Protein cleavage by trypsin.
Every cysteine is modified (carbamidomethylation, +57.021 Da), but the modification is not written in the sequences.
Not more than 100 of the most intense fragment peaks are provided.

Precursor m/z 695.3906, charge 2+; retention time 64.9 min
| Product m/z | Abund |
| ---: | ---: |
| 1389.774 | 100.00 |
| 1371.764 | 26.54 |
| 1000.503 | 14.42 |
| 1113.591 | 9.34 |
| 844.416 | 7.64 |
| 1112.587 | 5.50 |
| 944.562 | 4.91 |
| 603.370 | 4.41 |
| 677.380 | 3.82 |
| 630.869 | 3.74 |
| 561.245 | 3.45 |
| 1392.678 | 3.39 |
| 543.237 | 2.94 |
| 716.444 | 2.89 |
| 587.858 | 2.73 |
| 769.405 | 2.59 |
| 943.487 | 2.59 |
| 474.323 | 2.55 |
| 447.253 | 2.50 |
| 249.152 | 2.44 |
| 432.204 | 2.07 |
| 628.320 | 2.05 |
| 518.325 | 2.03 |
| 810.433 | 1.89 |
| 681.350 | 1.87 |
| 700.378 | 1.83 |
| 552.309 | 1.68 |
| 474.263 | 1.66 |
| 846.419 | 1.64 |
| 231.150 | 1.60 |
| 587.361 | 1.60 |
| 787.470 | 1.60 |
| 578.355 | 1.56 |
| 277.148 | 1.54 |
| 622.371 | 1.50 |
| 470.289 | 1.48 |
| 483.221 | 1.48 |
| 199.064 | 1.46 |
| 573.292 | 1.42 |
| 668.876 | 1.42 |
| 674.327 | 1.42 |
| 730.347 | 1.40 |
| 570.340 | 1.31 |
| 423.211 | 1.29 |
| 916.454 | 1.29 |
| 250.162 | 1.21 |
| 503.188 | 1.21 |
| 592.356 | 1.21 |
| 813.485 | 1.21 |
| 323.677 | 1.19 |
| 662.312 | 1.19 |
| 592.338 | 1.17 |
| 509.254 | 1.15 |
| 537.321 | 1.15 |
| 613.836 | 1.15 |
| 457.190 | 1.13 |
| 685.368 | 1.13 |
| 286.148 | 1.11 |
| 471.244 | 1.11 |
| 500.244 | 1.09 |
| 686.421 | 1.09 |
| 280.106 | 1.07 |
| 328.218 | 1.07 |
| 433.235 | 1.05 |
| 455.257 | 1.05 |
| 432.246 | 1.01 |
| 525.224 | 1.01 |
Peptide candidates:
#1 ESTKDILETLLK	almost certain
PTMs: none; Elemental formula: C61H108N14O22; Precursor mass error: -6.9 ppm; Share of listed intensity explained: 54%; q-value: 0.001; Measured neutral mass: 1388.767 Da
Annotation: internal-TLL (328.218), internal-STKD (432.204), internal-DILE (471.244), y4 (474.323), b9-H2O(2+) (500.244), b9(2+) (509.254), b5-H2O (543.237), b5 (561.245), y10-H2O(2+) (578.355), y10(2+) (587.361), y5 (603.370), b11-NH3(2+) (613.836), y11(2+) (630.869), b6 (674.327), y6 (716.444), b7-H2O (769.405), b8 (916.454), y8 (944.562), b10-H2O (1112.587), precursor (1389.774)